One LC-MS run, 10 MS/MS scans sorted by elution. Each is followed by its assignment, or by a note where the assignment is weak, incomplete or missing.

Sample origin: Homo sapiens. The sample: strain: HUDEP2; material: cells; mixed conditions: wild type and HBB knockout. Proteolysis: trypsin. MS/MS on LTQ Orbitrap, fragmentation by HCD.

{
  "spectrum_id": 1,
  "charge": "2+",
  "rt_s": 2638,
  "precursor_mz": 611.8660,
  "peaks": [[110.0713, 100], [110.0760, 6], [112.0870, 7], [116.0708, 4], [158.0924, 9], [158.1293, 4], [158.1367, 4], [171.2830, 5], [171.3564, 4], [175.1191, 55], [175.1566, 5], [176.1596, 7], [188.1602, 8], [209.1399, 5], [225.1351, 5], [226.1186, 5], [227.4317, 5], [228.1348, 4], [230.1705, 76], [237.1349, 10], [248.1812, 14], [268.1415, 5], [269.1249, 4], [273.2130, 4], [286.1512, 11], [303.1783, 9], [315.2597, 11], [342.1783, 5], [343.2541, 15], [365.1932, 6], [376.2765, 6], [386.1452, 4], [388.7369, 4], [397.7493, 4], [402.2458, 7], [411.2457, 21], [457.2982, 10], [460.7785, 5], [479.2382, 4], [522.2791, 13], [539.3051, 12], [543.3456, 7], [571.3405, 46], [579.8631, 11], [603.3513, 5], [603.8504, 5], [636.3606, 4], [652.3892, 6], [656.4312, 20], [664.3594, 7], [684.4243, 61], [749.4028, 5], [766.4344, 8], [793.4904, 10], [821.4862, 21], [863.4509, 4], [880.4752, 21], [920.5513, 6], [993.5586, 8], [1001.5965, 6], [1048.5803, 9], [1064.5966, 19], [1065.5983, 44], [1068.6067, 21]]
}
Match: (tmt)-LNNLHVQR (0.99)
Identified fragments:
imm H 110.0713
imm R-NH3 112.0870
y1-NH3 158.0924
y1 175.1191
int. HV-CO 209.1399
int. NL 228.1348
cleaved tag 230.1705
int. HV 237.1349
y2-NH3 286.1512
y2 303.1783
a1 315.2597
int. NNL 342.1783
b1 343.2541
int. NLH 365.1932
y3 402.2458
b5 2+ 411.2457
b2 457.2982
b6 2+ 460.7785
int. NNLH 479.2382
y4-NH3 522.2791
y4 539.3051
a3 543.3456
b3 571.3405
p-NH3 2+ 603.3513
p-NH3 2+ iso1 603.8504
y5 652.3892
a4 656.4312
b4 684.4243
y6-NH3 749.4028
y6 766.4344
a5 793.4904
b5 821.4862
y7-NH3 863.4509
y7 880.4752
b6 920.5513

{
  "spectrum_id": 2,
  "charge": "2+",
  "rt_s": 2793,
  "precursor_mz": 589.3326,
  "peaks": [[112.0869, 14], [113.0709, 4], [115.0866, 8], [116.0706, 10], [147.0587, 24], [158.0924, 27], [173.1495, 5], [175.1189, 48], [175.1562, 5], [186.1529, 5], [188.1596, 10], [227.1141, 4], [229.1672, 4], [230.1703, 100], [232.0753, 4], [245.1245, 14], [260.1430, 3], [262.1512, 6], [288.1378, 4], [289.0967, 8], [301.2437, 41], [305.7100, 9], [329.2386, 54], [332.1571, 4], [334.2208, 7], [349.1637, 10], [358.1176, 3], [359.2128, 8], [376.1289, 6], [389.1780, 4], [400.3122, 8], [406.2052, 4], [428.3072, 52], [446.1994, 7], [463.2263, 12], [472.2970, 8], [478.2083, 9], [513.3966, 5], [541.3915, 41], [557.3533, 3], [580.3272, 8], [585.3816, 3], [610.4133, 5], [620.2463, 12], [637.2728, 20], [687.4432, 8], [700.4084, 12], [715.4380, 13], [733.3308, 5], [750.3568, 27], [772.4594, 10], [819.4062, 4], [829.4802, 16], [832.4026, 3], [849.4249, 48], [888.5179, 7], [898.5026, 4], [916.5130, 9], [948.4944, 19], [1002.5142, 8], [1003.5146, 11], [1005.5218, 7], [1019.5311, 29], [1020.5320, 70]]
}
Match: [+229.1629]-VVLC[+71.0371]GGSSR (0.90)
Identified fragments:
imm R-NH3 112.0869
y1-NH3 158.0924
y1 175.1189
cleaved tag 230.1703
int. C[+71.0371]G 232.0753
y2-NH3 245.1245
int. LC[+71.0371]-CO 260.1430
y2 262.1512
int. LC[+71.0371] 288.1378
int. C[+71.0371]GG 289.0967
a1 301.2437
b1 329.2386
y3-NH3 332.1571
int. C[+71.0371]GGS 376.1289
y4-NH3 389.1780
a2 400.3122
y4 406.2052
b2 428.3072
y5-NH3 446.1994
y5 463.2263
a3 513.3966
b3 541.3915
p-H2O 2+ 580.3272
y6-NH3 620.2463
y6 637.2728
a4 687.4432
b4 715.4380
y7-NH3 733.3308
y7 750.3568
b5 772.4594
b6 829.4802
y8-NH3 832.4026
y8 849.4249
a7 888.5179
b7-H2O 898.5026
b7 916.5130

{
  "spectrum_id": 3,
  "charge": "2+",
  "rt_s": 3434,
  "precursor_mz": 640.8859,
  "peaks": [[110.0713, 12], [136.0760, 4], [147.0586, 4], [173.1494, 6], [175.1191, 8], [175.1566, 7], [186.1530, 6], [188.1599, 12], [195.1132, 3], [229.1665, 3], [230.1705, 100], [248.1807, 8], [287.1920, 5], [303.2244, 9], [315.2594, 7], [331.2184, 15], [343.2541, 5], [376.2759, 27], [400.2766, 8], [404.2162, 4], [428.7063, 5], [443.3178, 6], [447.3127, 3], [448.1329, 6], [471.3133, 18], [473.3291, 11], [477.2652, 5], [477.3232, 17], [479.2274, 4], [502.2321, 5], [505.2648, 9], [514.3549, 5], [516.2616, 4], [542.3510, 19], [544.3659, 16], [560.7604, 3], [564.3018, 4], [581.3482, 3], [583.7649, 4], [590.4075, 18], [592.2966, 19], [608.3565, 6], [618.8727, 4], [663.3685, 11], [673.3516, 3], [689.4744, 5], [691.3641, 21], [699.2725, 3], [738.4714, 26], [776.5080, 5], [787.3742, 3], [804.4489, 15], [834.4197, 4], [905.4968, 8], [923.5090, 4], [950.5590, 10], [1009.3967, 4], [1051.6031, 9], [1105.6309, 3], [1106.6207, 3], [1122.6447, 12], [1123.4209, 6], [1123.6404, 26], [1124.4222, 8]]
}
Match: [+229.1629]-TC[+71.0371]SVLTK[+229.1629] (0.90)
Identified fragments:
cleaved tag 230.1705
a1 303.2244
b1 331.2184
y1 376.2759
a2 477.2652
y2 477.3232
b2 505.2648
a3 564.3018
y3 590.4075
b3 592.2966
a4 663.3685
b4-H2O 673.3516
y4 689.4744
b4 691.3641
y5 776.5080
b5 804.4489
b6 905.4968
y6 950.5590
Likely interfering peptide: (tmt)-LGAAPPPAK(tmt)/2 at m/z 640.41, with b2 400.2766, y2 447.3127, b3 471.3133, b4 542.3510, y3 544.3659, y5 738.4714

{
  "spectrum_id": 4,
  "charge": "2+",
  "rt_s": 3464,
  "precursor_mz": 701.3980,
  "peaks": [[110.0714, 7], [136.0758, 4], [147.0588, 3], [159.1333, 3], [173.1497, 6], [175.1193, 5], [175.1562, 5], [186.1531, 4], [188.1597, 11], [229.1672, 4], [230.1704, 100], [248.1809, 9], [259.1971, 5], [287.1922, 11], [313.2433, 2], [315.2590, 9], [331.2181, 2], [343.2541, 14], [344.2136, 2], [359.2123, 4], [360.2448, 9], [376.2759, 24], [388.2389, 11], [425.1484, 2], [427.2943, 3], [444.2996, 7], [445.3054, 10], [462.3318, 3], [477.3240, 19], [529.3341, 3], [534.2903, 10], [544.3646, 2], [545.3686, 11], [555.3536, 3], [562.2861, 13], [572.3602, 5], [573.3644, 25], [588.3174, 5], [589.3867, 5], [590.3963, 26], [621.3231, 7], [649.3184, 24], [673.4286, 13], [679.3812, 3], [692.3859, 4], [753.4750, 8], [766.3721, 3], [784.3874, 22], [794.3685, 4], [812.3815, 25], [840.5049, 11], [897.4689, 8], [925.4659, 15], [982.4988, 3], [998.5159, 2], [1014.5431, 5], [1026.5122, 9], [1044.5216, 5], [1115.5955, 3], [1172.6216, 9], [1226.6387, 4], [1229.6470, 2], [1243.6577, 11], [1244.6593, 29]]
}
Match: [+229.1629]-GTC[+71.0371]SYLTK[+229.1629] (0.90)
Identified fragments:
imm Y 136.0758
cleaved tag 230.1704
a1 259.1971
b1 287.1922
a2 360.2448
y1 376.2759
b2 388.2389
int. C[+71.0371]SY 425.1484
y2 477.3240
a3 534.2903
b3 562.2861
a4 621.3231
b4 649.3184
p-H2O 2+ 692.3859
y4 753.4750
a5 784.3874
b5-H2O 794.3685
b5 812.3815
y5 840.5049
a6 897.4689
b6 925.4659
a7 998.5159
y6 1014.5431
b7 1026.5122
y7 1115.5955

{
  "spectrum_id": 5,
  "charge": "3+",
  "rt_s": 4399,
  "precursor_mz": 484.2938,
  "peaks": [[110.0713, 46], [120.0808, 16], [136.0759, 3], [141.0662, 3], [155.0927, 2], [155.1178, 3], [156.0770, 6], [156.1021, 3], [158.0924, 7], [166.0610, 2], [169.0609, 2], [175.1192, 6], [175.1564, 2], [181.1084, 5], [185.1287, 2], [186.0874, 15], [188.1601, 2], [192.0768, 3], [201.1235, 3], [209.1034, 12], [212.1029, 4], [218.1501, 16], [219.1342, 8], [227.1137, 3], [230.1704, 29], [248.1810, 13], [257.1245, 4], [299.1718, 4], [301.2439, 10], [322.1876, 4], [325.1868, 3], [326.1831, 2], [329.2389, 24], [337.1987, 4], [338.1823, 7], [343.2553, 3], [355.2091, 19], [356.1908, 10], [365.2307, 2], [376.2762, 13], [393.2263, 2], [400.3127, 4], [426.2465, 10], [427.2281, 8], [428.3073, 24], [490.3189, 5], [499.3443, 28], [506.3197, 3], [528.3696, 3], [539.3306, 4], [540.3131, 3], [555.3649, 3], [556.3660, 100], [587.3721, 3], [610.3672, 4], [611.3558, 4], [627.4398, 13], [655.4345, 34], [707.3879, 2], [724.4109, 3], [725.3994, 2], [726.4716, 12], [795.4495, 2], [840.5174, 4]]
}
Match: (tmt)-LLQAADSFK(tmt) (0.80)
Identified fragments:
imm F 120.0808
cleaved tag 230.1704
b1 343.2553
y1 376.2762
y2-NH3 506.3197
a4 627.4398
b4 655.4345
y4-H2O 707.3879
y4 725.3994
b5 726.4716

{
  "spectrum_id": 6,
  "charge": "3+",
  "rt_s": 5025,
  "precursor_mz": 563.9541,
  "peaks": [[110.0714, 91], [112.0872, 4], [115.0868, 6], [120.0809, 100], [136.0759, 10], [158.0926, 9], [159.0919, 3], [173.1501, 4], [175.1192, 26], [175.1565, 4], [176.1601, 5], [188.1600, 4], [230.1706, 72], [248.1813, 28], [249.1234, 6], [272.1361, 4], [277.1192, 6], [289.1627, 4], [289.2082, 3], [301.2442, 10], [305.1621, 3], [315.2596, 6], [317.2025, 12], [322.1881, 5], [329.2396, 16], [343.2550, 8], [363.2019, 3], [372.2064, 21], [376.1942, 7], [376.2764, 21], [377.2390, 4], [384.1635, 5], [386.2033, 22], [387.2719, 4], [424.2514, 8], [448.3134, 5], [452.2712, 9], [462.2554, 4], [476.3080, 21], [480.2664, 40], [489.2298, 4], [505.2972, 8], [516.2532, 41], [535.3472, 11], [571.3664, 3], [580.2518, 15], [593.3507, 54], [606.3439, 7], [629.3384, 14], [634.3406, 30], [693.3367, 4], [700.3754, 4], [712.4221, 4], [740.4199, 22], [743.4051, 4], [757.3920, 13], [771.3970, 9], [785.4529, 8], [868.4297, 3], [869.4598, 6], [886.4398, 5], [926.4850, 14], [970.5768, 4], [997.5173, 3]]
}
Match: (tmt)-SYIFEGALGM(ox)SNR (0.99)
Identified fragments:
imm R-NH3 112.0872
imm F 120.0809
imm Y 136.0759
y1-NH3 158.0926
y1 175.1192
cleaved tag 230.1706
y2-NH3 272.1361
y2 289.1627
a1 289.2082
b1 317.2025
y3 376.1942
a2 452.2712
b2-H2O 462.2554
b2 480.2664
y5-CH4SO 516.2532
y5 580.2518
b3 593.3507
y6-CH4SO 629.3384
y6 693.3367
y7-CH4SO 700.3754
a4 712.4221
b4 740.4199
y8-CH4SO 757.3920
b5 869.4598
y9-CH4SO 886.4398
b6 926.4850
b7 997.5173

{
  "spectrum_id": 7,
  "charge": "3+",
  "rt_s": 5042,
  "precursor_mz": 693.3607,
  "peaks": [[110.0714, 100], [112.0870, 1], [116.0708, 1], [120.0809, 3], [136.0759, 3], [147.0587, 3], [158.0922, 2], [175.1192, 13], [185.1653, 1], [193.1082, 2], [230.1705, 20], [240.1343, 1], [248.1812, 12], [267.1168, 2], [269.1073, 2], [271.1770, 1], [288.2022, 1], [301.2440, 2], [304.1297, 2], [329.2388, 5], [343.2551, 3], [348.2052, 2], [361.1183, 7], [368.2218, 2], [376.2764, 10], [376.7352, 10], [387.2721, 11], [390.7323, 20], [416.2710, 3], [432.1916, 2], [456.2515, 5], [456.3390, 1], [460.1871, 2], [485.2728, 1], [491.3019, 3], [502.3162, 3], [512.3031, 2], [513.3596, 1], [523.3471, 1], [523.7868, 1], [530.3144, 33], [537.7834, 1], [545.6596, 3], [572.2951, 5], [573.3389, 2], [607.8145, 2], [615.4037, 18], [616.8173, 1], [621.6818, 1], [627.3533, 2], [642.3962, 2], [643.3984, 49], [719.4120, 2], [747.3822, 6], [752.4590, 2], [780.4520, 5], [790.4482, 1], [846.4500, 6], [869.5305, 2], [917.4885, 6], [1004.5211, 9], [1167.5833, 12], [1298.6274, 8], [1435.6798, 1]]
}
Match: [+229.1629]-VSNLHMYSAVC[+71.0371]ADVIR (0.90)
Identified fragments:
imm H 110.0714
imm R-NH3 112.0870
imm Y 136.0759
y1-NH3 158.0922
y1 175.1192
cleaved tag 230.1705
int. HM 269.1073
y2-NH3 271.1770
y2 288.2022
a1 301.2440
b1 329.2388
int. C[+71.0371]AD 361.1183
y3 387.2721
b5 2+ 390.7323
b2 416.2710
int. SAVC[+71.0371] 432.1916
b6 2+ 456.2515
int. VC[+71.0371]AD 460.1871
y4-NH3 485.2728
a3 502.3162
b3-H2O 512.3031
b3 530.3144
b7 2+ 537.7834
b8-H2O 2+ 572.2951
y5 573.3389
b9-H2O 2+ 607.8145
a4 615.4037
b9 2+ 616.8173
b4 643.3984
y6 747.3822
a5 752.4590
b5 780.4520
y7 846.4500
y8 917.4885
y9 1004.5211
y10 1167.5833
y11 1298.6274
y12 1435.6798

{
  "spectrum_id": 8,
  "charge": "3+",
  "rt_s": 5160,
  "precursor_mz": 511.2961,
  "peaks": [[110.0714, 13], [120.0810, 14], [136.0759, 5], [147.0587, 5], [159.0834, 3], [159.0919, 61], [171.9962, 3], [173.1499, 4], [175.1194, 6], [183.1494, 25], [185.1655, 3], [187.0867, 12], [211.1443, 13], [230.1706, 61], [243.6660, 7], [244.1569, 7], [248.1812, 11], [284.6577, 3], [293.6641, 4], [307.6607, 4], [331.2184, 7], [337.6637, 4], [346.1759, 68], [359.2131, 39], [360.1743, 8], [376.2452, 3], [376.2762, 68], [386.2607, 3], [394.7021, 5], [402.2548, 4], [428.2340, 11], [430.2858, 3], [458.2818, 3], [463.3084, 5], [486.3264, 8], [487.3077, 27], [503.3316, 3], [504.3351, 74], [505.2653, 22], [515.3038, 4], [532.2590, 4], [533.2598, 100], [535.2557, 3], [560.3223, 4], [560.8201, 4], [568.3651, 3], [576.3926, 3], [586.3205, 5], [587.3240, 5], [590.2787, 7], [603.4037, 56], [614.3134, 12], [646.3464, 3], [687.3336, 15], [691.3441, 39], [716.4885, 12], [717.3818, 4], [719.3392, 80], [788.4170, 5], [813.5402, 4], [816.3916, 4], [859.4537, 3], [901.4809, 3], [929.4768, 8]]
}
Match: [+229.1629]-EC[+71.0371]WPLVQK[+229.1629] (0.90)
Identified fragments:
imm W 159.0919
int. PL-CO 183.1494
int. PL 211.1443
cleaved tag 230.1706
y2-NH3 2+ 244.1569
a1 331.2184
b1 359.2131
y1 376.2762
y2-H2O 486.3264
y2-NH3 487.3077
y2 504.3351
a2 505.2653
b2 533.2598
y3 603.4037
a3 691.3441
y4 716.4885
b3 719.3392
y5 813.5402
b4 816.3916
a5 901.4809
b5 929.4768

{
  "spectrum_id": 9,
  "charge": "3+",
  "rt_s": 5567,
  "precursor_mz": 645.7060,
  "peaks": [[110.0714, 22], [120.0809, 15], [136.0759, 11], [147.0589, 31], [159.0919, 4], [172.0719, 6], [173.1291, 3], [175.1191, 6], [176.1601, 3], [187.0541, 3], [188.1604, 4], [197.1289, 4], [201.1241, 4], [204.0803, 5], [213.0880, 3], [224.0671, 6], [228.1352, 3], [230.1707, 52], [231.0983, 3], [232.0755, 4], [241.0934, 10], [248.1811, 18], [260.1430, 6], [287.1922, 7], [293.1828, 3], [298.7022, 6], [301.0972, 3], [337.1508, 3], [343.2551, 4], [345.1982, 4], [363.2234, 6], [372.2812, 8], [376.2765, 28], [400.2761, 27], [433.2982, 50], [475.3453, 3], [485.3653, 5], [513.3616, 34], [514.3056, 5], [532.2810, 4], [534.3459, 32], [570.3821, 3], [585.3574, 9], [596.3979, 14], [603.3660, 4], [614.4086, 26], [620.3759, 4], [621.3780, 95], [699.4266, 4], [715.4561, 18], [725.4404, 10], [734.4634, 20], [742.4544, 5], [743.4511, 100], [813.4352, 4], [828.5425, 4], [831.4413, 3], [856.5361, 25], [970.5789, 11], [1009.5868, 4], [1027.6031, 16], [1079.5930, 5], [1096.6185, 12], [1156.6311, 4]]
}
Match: [+229.1629]-GIITEINGC[+71.0371]ISTGK[+229.1629] (0.90)
Identified fragments:
int. NG 172.0719
int. IS-CO 173.1291
int. IS 201.1241
int. GC[+71.0371]-CO 204.0803
int. TE-H2O 213.0880
int. IN 228.1352
cleaved tag 230.1707
int. TE 231.0983
int. GC[+71.0371] 232.0755
b1 287.1922
a2 372.2812
y1 376.2765
b2 400.2761
y2 433.2982
a3 485.3653
b3 513.3616
y3 534.3459
b4-H2O 596.3979
y4-H2O 603.3660
b4 614.4086
y4 621.3780
a5 715.4561
b5-H2O 725.4404
y5 734.4634
b5 743.4511
a6 828.5425
b6 856.5361
b7 970.5789
b8-H2O 1009.5868
b8 1027.6031

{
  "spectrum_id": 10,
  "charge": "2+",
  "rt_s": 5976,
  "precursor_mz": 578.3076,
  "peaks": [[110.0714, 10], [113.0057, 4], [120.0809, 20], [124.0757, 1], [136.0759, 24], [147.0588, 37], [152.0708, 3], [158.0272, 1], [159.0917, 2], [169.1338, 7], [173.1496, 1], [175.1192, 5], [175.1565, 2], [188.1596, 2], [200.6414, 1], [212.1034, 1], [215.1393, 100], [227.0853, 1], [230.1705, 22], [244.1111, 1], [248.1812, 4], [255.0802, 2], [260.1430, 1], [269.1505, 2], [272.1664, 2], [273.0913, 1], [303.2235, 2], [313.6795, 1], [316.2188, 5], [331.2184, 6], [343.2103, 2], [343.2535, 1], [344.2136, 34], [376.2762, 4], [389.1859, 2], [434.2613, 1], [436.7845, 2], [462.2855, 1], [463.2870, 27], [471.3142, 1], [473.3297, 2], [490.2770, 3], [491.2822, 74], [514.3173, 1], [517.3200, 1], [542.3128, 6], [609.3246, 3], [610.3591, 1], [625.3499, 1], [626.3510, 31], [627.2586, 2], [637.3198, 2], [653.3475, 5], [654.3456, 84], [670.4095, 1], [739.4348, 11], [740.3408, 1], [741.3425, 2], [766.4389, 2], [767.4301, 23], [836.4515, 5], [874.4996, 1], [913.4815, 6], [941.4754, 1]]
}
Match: [+229.1629]-NFYLC[+71.0371]PV (0.90)
Identified fragments:
imm F 120.0809
imm Y 136.0759
y2 215.1393
cleaved tag 230.1705
a1 316.2188
b1 344.2136
y3 389.1859
a2 463.2870
b2 491.2822
a3 626.3510
b3-NH3 637.3198
b3 654.3456
a4 739.4348
b4 767.4301
a5 913.4815
b5 941.4754